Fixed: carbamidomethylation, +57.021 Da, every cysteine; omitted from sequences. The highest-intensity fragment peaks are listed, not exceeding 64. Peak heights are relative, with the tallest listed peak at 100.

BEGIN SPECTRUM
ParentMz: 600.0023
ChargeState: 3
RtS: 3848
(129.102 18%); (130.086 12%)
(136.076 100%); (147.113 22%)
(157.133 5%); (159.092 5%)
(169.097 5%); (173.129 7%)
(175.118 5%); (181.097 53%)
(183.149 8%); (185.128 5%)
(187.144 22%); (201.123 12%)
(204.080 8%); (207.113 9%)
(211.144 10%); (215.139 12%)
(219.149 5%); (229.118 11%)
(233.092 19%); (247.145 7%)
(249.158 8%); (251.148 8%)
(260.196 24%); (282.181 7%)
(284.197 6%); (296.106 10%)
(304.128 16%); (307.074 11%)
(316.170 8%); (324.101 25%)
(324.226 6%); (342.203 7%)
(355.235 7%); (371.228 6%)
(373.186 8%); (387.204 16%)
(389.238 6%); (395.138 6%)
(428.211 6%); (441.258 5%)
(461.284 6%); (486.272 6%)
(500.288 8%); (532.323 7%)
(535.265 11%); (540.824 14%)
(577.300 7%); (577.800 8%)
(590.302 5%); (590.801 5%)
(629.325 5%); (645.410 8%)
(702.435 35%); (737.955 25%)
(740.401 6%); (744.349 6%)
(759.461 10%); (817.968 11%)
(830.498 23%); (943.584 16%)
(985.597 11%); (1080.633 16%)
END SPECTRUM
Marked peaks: y(1) 147.113; y(2) 260.196; y(3) 389.238; y(6) 702.435; y(7) 759.461; y(8) 830.498; y(9) 943.584; y(10) 1080.633; y(10)++ 540.824; y(14)++ 737.955; y(15)++ 817.968; b(2) 324.101; b(3) 395.138; b(7)++ 428.211; y(1)-H2O 129.102; y(1)-NH3 130.086; y(3)-H2O 371.228; a(2) 296.106; int LA-CO 157.133; int AP 169.097; int TV-CO 173.129; int PL-CO 183.149; int LA 185.128; int IT-CO 187.144; int TV 201.123; int PL 211.144; int IT 215.139; int VE 229.118; int LH 251.148; int APL 282.181; int PLL 324.226; int VEI 342.203; int LAGI 355.235; int PLLH 461.284; int PLLHLA 645.410; imm(Y) 136.076
Likeliest peptide: YCAPLLHLAGITVEIK (0.99)
PTMs: only the fixed ones
Formula: C83H136N20O22S
Mass error: -0.4 ppm
Explained intensity: 66%
Neutral mass: 1796.985 Da

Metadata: This sample is of Psylliodes chrysocephalus origin. Conditions of this sample: material: whole body, adult females (pool of 4). The protein sample was treated with trypsin for digestion. Precursors were fragmented using HCD; instrument: Q Exactive.